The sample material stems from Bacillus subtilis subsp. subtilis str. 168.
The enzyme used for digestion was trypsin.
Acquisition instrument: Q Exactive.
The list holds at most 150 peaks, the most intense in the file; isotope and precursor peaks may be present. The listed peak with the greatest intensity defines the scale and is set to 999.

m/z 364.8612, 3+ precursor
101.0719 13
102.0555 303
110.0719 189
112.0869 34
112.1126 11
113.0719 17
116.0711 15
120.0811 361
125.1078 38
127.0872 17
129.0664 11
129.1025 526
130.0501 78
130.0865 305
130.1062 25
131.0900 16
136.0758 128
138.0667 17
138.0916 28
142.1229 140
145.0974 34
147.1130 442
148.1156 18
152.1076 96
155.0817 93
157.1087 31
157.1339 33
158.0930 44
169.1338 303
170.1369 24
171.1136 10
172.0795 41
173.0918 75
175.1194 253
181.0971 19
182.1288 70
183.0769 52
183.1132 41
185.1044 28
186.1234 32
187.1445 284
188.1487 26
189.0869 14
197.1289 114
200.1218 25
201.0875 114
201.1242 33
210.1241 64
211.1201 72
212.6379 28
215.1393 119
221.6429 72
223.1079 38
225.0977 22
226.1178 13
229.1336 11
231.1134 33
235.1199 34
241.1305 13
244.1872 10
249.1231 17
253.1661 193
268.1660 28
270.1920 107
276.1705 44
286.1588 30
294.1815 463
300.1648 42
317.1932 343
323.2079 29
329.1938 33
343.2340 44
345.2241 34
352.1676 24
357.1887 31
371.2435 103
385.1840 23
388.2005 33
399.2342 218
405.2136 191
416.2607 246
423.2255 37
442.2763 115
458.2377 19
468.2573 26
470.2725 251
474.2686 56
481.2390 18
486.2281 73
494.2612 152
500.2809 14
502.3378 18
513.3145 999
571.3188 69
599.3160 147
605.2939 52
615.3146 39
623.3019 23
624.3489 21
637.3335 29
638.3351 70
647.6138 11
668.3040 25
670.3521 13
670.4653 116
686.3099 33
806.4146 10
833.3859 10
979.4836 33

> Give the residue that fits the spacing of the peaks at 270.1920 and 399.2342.
The gap amounts to 129.0422; the matching residue is glutamate (E) at residue mass 129.0426.

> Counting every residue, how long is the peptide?
9 residues long.

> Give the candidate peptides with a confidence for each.
1. IREAEAEFK (99%)

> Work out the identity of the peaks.
102.0555 imm(E)
112.0869 imm(R-NH3)
120.0811 imm(F)
127.0872 b2-NH3++
129.1025 y1-H2O
130.0865 y1-NH3
130.1062 y1-H2O 13C
131.0900 y1-NH3 13C
147.1130 y1
148.1156 y1 13C
200.1218 b3++
253.1661 b2-NH3
270.1920 b2
276.1705 y2-H2O
294.1815 y2
300.1648 b5++
357.1887 int(REA)
371.2435 a3
399.2342 b3
405.2136 y3-H2O
423.2255 y3
442.2763 a4
470.2725 b4
481.2390 y8-H2O++
486.2281 int(REAE)
494.2612 y4
571.3188 a5
599.3160 b5
605.2939 y5-H2O
623.3019 y5
670.3521 b6
979.4836 y8